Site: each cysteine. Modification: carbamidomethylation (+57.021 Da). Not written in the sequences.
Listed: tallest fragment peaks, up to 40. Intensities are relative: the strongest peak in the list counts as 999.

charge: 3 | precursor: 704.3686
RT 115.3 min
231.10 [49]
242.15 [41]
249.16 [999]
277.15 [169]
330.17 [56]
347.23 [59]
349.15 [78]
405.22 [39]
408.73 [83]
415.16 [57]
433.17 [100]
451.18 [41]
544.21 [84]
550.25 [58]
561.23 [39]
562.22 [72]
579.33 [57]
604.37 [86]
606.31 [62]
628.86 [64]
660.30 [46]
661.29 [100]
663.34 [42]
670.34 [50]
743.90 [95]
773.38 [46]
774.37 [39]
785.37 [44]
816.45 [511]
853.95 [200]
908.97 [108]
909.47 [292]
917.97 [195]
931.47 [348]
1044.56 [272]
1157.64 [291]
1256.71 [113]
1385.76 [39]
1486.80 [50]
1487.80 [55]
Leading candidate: YIQGYTEVLIDPDKESLK
P(correct): 99%
Mods: none
Formula: C96H151N21O32
Source protein: TldD protein (tldD, O67819)
Neutral mass: 2110.084 Da
Stretches of unproven order: Y1-I2, G4-Y5, P12-D13, K14-E15, S16-K18
Ion assignments: TE internal = 231.10, IQ internal = 242.15, a2 = 249.16, b2 = 277.15, TEV internal = 330.17, y3 = 347.23, QGY internal = 349.15, b3 = 405.22, y7^2+ = 408.73, GYTE internal = 451.18, y10^2+ = 579.33, y5 = 604.37, y11^2+ = 628.86, PDKESL internal = 670.34, y13^2+ = 743.90, y7 = 816.45, y15^2+ = 853.95, y16-H2O^2+ = 908.97, y16-NH3^2+ = 909.47, y16^2+ = 917.97, y8 = 931.47, y9 = 1044.56, y10 = 1157.64, y11 = 1256.71, y12 = 1385.76, y13 = 1486.80, y13 iso1 = 1487.80

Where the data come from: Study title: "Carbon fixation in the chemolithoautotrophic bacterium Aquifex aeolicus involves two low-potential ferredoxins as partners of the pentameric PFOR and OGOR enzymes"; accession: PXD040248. Biological source: Aquifex aeolicus. Sample conditions: strain: VF5; material: cells; medium: SME mineral medium with H2/CO2 and thiosulfate; time: late exponential phase; extract: soluble fraction. Protein cleavage by trypsin. Tandem mass spectra were obtained on Q Exactive by means of HCD fragmentation.